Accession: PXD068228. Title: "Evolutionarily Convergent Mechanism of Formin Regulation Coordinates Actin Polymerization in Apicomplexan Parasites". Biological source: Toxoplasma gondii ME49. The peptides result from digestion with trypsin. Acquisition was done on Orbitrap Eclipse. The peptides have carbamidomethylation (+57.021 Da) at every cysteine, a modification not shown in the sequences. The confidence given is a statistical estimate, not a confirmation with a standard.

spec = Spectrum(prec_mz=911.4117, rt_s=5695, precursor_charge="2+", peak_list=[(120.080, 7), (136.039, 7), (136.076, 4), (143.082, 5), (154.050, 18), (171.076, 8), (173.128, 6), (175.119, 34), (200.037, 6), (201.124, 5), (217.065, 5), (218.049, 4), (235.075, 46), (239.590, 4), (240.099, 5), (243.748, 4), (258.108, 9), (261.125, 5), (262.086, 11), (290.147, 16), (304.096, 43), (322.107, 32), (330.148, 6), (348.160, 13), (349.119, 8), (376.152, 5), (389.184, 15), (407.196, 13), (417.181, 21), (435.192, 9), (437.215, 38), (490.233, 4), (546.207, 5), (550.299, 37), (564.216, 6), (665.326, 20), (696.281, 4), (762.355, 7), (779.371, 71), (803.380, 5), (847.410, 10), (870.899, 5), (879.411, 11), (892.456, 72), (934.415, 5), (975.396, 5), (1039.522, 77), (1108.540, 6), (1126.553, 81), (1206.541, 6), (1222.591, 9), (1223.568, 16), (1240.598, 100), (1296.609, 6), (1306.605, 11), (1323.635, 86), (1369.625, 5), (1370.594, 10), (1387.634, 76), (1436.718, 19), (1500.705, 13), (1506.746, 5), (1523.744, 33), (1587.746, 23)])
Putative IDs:
  SM[Oxidation]SIM[Oxidation]NSFINDIFDR (high)
Elemental formula: C77H120N20O27S2 | Theoretical neutral mass: 1820.8073 Da | Matched intensity: 88% | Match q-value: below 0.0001 | Species: Toxoplasma gondii | Neutral mass: 1820.809 Da | Order not fixed by the main ion series: S1-M2
Explained peaks: y1 = 175.119, y2 = 290.147, y3 = 437.215, y4 = 550.299, y5 = 665.326, y6 = 779.371, y7 = 892.456, y8 = 1039.522, y9 = 1126.553, y10 = 1240.598, y11 = 1387.634, y12 = 1500.705, y13 = 1587.746, b2 = 235.075, b3 = 322.107, b4 = 435.192, y9-H2O = 1108.540, y10-H2O = 1222.591, y10-NH3 = 1223.568, y11-CH4SO = 1323.635, y11-H2O = 1369.625, y11-NH3 = 1370.594, y12-CH4SO = 1436.718, y13-CH4SO = 1523.744, b2-CH4SO = 171.076, b2-H2O = 217.065, b3-CH4SO = 258.108, b3-H2O = 304.096, b4-H2O = 417.181, b5-H2O = 564.216, a4 = 407.196, parent-CH4SO++ = 879.411, internal-SI-CO = 173.128, internal-SI = 201.124, internal-IM[Oxidation] = 261.125, internal-M[Oxidation]N = 262.086, internal-M[Oxidation]SI-H2O = 330.148, internal-M[Oxidation]SI = 348.160, internal-M[Oxidation]NS = 349.119, internal-FIND = 490.233, imm. F = 120.080